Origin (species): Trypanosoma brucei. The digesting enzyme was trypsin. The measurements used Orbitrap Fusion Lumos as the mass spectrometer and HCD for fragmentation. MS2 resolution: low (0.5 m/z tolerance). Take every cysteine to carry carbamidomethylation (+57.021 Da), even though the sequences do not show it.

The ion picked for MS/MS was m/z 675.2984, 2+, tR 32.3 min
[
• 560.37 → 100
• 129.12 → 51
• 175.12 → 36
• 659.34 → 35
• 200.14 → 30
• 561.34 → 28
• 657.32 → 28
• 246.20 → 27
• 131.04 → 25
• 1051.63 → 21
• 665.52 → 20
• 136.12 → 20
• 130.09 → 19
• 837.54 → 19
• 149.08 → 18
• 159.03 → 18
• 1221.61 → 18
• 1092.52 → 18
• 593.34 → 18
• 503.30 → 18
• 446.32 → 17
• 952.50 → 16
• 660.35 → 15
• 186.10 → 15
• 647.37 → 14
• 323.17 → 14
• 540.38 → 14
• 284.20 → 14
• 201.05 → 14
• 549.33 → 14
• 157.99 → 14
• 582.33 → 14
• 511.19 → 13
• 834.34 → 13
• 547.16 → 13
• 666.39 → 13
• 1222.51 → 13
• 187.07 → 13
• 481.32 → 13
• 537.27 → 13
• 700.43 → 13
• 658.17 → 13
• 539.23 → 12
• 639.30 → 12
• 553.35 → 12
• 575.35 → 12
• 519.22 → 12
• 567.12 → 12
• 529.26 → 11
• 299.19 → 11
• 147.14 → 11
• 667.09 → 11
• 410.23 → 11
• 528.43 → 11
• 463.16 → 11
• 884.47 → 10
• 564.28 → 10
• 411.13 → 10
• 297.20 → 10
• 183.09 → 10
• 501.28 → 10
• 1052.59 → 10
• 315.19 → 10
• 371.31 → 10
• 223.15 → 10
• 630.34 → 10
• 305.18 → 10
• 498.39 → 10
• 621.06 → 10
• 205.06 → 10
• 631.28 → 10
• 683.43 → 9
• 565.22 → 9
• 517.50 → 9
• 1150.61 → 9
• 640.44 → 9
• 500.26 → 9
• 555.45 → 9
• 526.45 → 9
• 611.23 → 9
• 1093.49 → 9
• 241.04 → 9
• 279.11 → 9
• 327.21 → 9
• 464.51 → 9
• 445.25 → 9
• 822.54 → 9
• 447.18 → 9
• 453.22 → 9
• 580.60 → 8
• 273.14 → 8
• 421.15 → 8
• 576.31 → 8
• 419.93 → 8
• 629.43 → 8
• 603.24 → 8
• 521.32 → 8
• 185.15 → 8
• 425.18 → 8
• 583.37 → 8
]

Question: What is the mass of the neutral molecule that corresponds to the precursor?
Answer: It comes to 1348.582 Da, via (m/z − 1.00728) × 2.

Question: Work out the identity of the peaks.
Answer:
y1 +R: 175.12
y2 +A: 246.20
y4 +MY: 540.38
y6 +MY: 834.34
y8 +EE: 1092.52
y9 +E: 1221.61
b5: 647.37
b5-NH3: 630.34
imm(Y): 136.12
y8 13C: 1093.49
y9 13C: 1222.51

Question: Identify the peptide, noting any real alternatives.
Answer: KEEEMYMYAR
Conf.: 0.99

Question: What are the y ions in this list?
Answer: y1, y2, y4, y6, y8 and y9.

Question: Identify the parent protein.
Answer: Paraflagellar rod protein (Tb03.5L5.480, Q580U4), residues 707 to 716.